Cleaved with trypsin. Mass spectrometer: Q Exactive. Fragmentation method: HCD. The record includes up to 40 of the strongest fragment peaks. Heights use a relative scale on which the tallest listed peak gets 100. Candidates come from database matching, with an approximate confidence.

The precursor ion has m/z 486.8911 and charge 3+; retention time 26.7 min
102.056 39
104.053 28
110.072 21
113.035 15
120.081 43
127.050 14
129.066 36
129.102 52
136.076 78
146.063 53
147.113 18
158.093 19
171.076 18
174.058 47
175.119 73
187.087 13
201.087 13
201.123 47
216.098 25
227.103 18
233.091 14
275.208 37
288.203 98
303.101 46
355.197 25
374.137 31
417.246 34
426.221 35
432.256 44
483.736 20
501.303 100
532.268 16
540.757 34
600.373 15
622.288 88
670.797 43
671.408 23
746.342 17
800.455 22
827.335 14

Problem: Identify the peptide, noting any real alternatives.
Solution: TNYNDRYDEIR [0.99]

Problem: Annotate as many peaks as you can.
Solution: 175.12 [y1], 288.20 [y2], 417.25 [y3], 532.27 [y4], 426.22 [y6^2+], 483.74 [y7^2+], 540.76 [y8^2+], 622.29 [y9^2+], 216.10 [b2], 158.09 [y1-NH3], 670.80 [y10-NH3^2+], 102.06 [immonium E], 136.08 [immonium Y]

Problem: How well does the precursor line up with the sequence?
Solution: A theoretical m/z of 486.8918 puts the error at -1.4 ppm.

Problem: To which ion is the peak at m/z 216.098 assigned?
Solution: The signal at m/z 216.098 corresponds to b2, namely the first 2 residues (TN), charge 1+.